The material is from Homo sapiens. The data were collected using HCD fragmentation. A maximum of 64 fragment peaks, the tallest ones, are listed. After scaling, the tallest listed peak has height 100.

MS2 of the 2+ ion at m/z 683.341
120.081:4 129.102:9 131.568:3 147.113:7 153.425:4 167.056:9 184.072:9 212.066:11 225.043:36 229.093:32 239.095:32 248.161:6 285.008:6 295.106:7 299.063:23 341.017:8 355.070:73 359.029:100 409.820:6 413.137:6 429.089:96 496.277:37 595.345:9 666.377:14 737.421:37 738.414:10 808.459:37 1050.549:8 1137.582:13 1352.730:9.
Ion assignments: 147.113 y1 +K, 248.161 y2 +T, 496.277 y4 +TF, 595.345 y5 +V, 666.377 y6 +A, 737.421 y7 +A, 808.459 y8 +A, 1050.549 y10 +NQ, 1137.582 y11 +S, 229.093 b2 +NN, 129.102 y1-H2O, 212.066 b2-NH3, 413.137 b4-NH3, 120.081 Imm-F
Proposed sequence: NNSNQAAAVTFTK [confident, 99%]
Modified residues: none; Chemical formula: C57H92N18O21; Calculated mass: 1364.6684 Da; Intensity explained: 35%; Cleavages seen: 9 of 12; Residues whose order the peaks leave open: N4-Q5, T10-F11